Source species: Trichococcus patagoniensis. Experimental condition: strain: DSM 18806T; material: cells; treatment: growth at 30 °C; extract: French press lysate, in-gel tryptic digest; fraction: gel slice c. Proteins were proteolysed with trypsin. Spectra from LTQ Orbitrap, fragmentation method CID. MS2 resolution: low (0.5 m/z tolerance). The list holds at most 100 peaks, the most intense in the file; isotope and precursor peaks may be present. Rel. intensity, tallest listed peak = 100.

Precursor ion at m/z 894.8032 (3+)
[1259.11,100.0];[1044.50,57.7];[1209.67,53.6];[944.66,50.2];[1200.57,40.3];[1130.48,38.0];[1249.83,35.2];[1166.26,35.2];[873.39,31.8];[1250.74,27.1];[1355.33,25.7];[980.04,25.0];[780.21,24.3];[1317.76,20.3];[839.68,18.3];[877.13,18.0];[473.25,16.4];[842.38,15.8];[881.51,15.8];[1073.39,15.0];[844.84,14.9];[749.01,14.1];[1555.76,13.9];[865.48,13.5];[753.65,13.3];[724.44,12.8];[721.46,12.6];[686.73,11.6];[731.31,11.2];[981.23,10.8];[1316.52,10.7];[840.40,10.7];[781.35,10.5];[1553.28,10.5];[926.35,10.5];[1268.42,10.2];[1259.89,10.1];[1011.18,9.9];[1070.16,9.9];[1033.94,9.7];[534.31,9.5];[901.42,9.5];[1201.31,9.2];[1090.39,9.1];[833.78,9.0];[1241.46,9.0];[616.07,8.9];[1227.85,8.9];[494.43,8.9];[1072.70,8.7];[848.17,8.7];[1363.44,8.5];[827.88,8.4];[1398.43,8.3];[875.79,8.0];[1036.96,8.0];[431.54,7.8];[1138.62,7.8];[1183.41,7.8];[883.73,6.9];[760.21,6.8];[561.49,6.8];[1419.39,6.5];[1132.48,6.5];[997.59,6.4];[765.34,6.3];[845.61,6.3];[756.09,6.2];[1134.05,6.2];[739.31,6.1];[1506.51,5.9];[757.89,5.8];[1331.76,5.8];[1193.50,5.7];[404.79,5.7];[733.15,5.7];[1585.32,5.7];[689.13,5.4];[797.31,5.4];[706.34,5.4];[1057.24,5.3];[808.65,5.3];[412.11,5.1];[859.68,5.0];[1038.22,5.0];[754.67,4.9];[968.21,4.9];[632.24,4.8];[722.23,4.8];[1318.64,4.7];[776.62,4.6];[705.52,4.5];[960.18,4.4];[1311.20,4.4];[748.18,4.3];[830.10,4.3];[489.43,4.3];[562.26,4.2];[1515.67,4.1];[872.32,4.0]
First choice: LKEYIIALGKELSGETAAAETAASVM(+15.99)
Conf.: very high, 99%
Not ruled out: n/a
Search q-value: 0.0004; Stretches of unproven order: L1-Y4, I5-L12, S13-T16
Fragment assignments:
494.43	y5
534.31	b4
686.73	b12^2
706.34	y7-H2O
724.44	y7
873.39	b16^2
944.66	b8 or b18^2
980.04	b19^2
1044.50	b20^2
1130.48	b22^2
1166.26	b23^2
1200.57	b24-H2O^2
1209.67	b24^2
1259.11	b25^2